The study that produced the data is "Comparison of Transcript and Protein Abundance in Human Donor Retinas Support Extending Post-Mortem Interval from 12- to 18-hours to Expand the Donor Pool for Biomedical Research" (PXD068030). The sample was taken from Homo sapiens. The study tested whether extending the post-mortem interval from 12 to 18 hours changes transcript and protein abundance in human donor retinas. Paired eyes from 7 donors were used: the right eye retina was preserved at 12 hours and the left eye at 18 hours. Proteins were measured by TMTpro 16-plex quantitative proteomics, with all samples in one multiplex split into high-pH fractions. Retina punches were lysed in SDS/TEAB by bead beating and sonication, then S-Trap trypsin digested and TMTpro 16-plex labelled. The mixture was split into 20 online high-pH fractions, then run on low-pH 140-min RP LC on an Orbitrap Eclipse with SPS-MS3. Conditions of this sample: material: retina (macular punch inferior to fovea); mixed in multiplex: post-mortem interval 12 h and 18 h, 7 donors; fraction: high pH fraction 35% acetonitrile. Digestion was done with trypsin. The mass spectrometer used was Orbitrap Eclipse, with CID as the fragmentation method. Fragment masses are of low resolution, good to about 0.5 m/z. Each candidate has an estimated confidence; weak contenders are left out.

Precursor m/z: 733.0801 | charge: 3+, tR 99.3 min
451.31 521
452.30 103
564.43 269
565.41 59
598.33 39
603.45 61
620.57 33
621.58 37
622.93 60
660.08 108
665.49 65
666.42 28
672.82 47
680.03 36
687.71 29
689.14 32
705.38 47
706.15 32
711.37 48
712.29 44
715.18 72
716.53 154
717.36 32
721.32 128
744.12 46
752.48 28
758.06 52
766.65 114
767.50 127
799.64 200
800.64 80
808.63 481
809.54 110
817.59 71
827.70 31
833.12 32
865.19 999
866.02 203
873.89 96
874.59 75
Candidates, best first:
1. (tmtpro)-FWYDM(ox)AALLTTIK(tmtpro) - 90%
Precursor mass error: +1.6 ppm
Intensity explained: 60%
Bonds covered: 5 of 12
Protein match: Microtubule-actin cross-linking factor 1, isoforms 6/7 (MACF1, O94854)
Location: 2136-2148
Residues whose order the peaks leave open: F1-L8
Identified fragments: {"451.31": "y(1)", "564.43": "y(2)", "665.49": "y(3)", "766.65": "y(4)", "660.08": "b(8) 2+", "716.53": "b(9) 2+", "808.63": "b(11)-H2O 2+", "865.19": "b(12)-H2O 2+", "873.89": "b(12) 2+ or y(12) 2+", "565.41": "y(2) isotope", "666.42": "y(3) isotope"}